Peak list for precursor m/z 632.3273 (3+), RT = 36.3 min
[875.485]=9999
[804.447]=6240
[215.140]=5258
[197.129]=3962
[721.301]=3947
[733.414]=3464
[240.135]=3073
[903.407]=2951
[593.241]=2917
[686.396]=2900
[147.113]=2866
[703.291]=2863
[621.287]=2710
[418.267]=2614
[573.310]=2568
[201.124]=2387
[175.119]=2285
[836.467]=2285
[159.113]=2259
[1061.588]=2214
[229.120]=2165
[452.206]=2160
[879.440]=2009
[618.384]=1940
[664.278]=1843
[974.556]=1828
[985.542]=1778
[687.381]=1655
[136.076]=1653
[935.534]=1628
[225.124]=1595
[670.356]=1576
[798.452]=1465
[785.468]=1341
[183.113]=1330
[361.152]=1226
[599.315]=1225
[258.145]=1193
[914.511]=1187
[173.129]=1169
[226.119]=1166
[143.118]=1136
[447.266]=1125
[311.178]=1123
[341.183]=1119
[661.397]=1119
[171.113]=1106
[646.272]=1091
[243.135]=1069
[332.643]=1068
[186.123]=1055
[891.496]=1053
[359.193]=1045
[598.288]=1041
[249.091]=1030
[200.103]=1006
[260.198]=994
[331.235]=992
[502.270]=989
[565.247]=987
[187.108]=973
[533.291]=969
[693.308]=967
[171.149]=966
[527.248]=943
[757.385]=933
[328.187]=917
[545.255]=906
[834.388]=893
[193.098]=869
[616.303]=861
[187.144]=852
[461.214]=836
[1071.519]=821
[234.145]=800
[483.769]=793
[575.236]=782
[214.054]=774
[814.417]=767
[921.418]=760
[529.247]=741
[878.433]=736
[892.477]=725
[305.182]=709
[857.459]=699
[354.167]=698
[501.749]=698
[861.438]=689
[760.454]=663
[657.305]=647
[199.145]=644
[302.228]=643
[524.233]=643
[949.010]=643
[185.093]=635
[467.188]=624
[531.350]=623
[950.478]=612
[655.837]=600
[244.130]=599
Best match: TM[Oxidation]ACGIAGLSVAADSLSAIK
Chance of being right: 99%
Also possible: none found
Formula: C79H139N21O28S2 | Mass error: +3.2 ppm | Matched intensity: 42% | Bond coverage: 15 of 19 | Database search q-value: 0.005 | Residues the ladder does not order: T1-M2, A3-I6
Matched peaks: 147.113: y1, 185.093: b2-CH4SO, 201.124: y4-NH3²⁺, 240.135: GLS-H2O internal, 249.091: b2, 258.145: GLS internal, 260.198: y2, 331.235: y3, 359.193: SLSA internal, 418.267: y4, 529.247: b6-CH4SO, 531.350: y5, 565.247: a6, 575.236: b6-H2O, 593.241: b6, 618.384: y6, 646.272: b7-H2O, 657.305: b8-CH4SO, 664.278: b7, 693.308: a8, 703.291: b8-H2O, 721.301: b8, 733.414: y7, 804.447: y8, 834.388: b9, 875.485: y9, 903.407: b10-H2O, 921.418: b10, 974.556: y10, 1061.588: y11

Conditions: Digested with trypsin. Fragmentation by HCD; spectra measured on Q Exactive HF.